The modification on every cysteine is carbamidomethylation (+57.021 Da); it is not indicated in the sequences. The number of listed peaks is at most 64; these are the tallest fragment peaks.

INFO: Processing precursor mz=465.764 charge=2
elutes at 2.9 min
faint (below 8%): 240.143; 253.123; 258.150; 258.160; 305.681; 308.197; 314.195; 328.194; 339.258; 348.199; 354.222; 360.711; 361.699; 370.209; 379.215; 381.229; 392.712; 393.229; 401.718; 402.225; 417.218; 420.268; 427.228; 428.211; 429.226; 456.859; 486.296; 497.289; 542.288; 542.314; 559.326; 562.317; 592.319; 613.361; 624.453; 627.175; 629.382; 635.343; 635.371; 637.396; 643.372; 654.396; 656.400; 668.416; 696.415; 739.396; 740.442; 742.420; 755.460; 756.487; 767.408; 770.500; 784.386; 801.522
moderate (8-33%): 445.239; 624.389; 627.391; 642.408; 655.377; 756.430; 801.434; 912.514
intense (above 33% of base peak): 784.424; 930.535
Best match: CKRPIEK (prob. 0.95)
Elemental formula: C39H71N13O11S
Monoisotopic mass: 929.5117 Da
Cleavages seen: 6 of 6
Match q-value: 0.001
Order taken from the database: none
Marked peaks:
y4: 486.296
y5: 642.408
y6: 770.500
b3: 445.239
b4: 542.288
b5: 655.377
b5²⁺: 328.194
b6: 784.424
b6²⁺: 392.712
y2-H2O: 258.150
y5-H2O: 624.389
b3-H2O: 427.228
b3-NH3: 428.211
b6-NH3: 767.408
a6: 756.430
prec: 930.535

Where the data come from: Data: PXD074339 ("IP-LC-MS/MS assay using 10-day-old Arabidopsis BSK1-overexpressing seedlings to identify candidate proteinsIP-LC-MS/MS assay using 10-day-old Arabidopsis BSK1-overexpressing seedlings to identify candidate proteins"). This one is from Arabidopsis thaliana. Recorded for this sample: material: seedlings; time: 10 days; extract: anti-GFP immunoprecipitation. Protein cleavage by trypsin. Instrument used: timsTOF Pro. Fragmentation used: CID.